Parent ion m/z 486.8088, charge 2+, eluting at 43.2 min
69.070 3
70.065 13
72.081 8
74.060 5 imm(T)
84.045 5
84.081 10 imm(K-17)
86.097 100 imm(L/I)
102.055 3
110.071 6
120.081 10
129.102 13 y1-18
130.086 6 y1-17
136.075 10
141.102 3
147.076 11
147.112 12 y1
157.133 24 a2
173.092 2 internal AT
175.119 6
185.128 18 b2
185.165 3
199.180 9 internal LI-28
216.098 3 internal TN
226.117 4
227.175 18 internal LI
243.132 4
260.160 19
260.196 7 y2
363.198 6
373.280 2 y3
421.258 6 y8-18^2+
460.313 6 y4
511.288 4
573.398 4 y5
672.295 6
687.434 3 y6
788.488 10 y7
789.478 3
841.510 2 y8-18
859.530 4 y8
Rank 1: LATNLSLIK (prob. 85%); alternatively LATNISLIK (prob. 15%)
Theoretical neutral mass: 971.6015 Da
Error: +1.6 ppm
Cleavages seen: 8 of 8
Residues the ladder does not order: none

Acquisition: Species of origin: Maribacter sp. MAR_2009_72. Sample conditions: strain: MAR_2009_72 (DSM 29384); material: cells; medium: HaHa_100V with 0.3 g/L casamino acids; treatment: galactose; dose: 2 g/L; time: harvest at OD600 0.25. The peptides result from digestion with trypsin. The spectra come from Q Exactive HF, and fragmentation was by HCD.